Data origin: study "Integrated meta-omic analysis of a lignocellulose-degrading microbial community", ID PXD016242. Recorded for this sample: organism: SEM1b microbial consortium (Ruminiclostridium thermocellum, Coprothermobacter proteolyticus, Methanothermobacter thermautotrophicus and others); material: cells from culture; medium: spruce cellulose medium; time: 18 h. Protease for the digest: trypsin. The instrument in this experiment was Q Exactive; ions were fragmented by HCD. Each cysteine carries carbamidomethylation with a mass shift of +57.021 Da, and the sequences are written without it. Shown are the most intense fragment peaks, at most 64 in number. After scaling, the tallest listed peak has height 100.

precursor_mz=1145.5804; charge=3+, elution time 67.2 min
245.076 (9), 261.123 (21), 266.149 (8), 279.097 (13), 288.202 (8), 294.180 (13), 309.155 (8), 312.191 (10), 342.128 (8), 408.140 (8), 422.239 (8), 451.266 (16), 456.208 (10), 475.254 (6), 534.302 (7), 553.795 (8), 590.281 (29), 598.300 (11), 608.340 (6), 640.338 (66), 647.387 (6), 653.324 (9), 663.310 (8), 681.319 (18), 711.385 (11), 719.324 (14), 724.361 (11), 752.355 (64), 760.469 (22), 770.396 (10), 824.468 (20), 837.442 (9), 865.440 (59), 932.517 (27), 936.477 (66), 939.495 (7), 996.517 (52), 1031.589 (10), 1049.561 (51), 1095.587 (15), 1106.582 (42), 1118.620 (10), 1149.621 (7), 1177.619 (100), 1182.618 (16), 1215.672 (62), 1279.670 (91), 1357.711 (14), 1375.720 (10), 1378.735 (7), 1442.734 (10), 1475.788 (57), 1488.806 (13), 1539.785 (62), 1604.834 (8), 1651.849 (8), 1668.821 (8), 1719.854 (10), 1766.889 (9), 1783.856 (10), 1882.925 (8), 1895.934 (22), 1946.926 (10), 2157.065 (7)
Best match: DILDSHAIALGAPTIYDEPYPSVGDLLM(+15.99)YLR
ID confidence: very strong
Not ruled out: nothing close
Elemental formula: C156H240N36O49S | Calculated mass: 3433.7116 Da | Matched intensity: 97% | Backbone bonds with an ion: 23 of 30 | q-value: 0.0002 | Protein: FprA family A-type flavoprotein (DNK57_04460, A0A842YN89) | Position in protein: 304-334 | Neutral mass: 3433.719 Da | Order not shown by the fragments: D1-H6, P13-T14, L30-R31
Labelled peaks:
mz,ion
245.08,internal DE
261.12,internal PY
279.10,internal YD
288.20,y2+
294.18,internal PTI-H2O
312.19,internal PTI
342.13,internal DEP
408.14,internal YDE
451.27,y3+
456.21,internal PSVGD
475.25,internal PTIY
534.30,y4-CH4SO+
553.80,b11++
590.28,internal PTIYD
598.30,y4+
608.34,y11-CH4SO++
640.34,y11++
647.39,y5-CH4SO+
653.32,a6+
663.31,b6-H2O+
681.32,b6+
711.39,y5+
719.32,internal PTIYDE
724.36,a7+
752.36,b7+
760.47,y6-CH4SO+
770.40,y13++
824.47,y6+
837.44,a8+
865.44,b8+
932.52,y8-CH4SO+
936.48,b9+
939.50,y7+
996.52,y8+
1031.59,y9-CH4SO+
1049.56,b10+
1095.59,y9+
1106.58,b11+
1118.62,y10-CH4SO+
1149.62,a12+
1177.62,b12+
1182.62,y10+
1215.67,y11-CH4SO+
1279.67,y11+
1357.71,b14-H2O+
1375.72,b14+
1378.74,y12-CH4SO+
1442.73,y12+
1475.79,y13-CH4SO+
1488.81,b15+
1539.79,y13+
1604.83,y14-CH4SO+
1668.82,y14+
1719.85,y15-CH4SO+
1766.89,b17+
1783.86,y15+
1882.93,y16-CH4SO+
1895.93,b18+
1946.93,y16+